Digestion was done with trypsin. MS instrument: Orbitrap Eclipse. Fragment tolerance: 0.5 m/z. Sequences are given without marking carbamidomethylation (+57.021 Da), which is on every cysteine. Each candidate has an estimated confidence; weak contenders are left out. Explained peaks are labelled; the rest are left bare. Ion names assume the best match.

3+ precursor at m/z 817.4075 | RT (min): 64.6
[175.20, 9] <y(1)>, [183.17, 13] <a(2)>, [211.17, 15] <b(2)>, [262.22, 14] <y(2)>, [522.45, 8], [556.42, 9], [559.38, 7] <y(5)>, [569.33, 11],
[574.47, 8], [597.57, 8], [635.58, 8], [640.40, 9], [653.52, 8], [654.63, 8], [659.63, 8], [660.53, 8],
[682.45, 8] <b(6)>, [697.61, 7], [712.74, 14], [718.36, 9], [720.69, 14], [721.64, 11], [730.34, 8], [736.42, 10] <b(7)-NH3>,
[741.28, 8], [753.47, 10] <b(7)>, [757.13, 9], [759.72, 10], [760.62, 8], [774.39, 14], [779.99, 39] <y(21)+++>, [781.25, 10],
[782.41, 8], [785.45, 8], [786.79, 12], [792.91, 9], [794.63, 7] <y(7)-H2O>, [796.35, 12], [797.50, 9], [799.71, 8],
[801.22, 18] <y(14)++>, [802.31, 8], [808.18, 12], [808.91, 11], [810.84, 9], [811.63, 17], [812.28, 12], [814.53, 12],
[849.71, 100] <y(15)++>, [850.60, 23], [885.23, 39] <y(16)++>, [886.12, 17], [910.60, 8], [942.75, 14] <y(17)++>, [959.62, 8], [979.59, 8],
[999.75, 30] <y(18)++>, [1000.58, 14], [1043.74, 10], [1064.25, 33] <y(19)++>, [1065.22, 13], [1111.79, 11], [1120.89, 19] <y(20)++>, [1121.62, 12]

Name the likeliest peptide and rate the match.
LPLENDAPCPSPFISRPAPESR (prob. 0.99)